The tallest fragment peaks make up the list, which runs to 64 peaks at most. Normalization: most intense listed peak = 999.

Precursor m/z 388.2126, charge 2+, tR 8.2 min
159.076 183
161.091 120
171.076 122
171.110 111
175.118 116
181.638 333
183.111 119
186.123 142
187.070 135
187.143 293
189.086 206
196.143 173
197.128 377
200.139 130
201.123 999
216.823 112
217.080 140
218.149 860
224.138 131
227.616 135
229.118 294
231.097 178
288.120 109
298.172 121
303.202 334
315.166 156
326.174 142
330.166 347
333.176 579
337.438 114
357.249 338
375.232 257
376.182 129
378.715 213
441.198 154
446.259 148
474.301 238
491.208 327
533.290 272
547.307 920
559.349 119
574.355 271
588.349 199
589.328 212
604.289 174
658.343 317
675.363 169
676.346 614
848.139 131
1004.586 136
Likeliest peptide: VETIDAK (99%)
Formula: C33H58N8O13
Theoretical neutral mass: 774.4123 Da
Intensity explained: 46%
Bonds covered: 5 of 6
Organism: Saccharomyces cerevisiae
Observed mass: 774.411 Da
Fragment annotation:
159.076 183 internal-DA-CO
161.091 120 none
171.076 122 none
171.110 111 none
175.118 116 none
181.638 333 none
183.111 119 none
186.123 142 none
187.070 135 internal-DA
187.143 293 none
189.086 206 none
196.143 173 none
197.128 377 none
200.139 130 y2-H2O
201.123 999 a2
216.823 112 none
217.080 140 none
218.149 860 y2
224.138 131 none
227.616 135 none
229.118 294 b2
231.097 178 internal-ET
288.120 109 none
298.172 121 none
303.202 334 none
315.166 156 y3-H2O
326.174 142 none
330.166 347 b3
333.176 579 y3
337.438 114 none
357.249 338 none
375.232 257 none
376.182 129 none
378.715 213 none
441.198 154 none
446.259 148 y4
474.301 238 none
491.208 327 none
533.290 272 none
547.307 920 y5
559.349 119 none
574.355 271 none
588.349 199 none
589.328 212 none
604.289 174 none
658.343 317 y6-H2O
675.363 169 none
676.346 614 y6
848.139 131 none
1004.586 136 none

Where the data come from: The sample originates from Saccharomyces cerevisiae. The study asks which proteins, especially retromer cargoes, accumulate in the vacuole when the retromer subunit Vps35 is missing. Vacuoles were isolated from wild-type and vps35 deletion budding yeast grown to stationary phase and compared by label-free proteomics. Conditions of this sample: strain: BY4741; material: isolated vacuoles; genotype: vps35 deletion; time: stationary phase. The proteins were cleaved with trypsin. Note that the data were acquired on Orbitrap Eclipse with HCD fragmentation.